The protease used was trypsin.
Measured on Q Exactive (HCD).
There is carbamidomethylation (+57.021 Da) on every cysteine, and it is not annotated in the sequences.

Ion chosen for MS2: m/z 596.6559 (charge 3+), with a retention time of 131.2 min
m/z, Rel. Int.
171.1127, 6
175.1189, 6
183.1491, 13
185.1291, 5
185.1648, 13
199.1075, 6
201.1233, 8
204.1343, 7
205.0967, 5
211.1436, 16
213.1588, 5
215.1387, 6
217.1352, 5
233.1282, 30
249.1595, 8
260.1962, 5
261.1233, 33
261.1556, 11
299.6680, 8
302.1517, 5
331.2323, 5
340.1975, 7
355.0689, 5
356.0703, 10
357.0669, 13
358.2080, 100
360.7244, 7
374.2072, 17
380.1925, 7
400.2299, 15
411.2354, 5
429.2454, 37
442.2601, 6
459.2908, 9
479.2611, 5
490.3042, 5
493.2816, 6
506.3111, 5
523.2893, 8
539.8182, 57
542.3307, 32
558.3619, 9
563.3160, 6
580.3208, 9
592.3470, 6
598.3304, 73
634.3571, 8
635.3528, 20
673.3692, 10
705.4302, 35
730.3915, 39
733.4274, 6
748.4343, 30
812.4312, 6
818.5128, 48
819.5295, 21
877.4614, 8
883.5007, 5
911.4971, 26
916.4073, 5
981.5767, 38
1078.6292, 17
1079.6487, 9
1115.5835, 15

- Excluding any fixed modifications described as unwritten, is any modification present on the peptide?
  No, nothing to report.

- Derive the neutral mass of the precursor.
  Applying (m/z − 1.00728) × 3 yields 1786.946 Da.

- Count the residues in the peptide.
  Residues: 17.

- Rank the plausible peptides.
  GVVLHELYFGMLAPGGK (very high, 99%)

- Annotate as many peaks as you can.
  204.1343  y2+
261.1556  y3+
302.1517  internal-GML
340.1975  y4-H2O+
358.2080  y4+
380.1925  internal-LHE
429.2454  y5+
479.2611  internal-VLHE
506.3111  b5+
542.3307  y6+
635.3528  b6+
673.3692  y7+
730.3915  y8+
748.4343  b7+
877.4614  y9+
883.5007  a8+
911.4971  b8+
1115.5835  b10+

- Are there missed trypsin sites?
  Zero.

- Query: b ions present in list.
  b5, b6, b7, b8 and b10.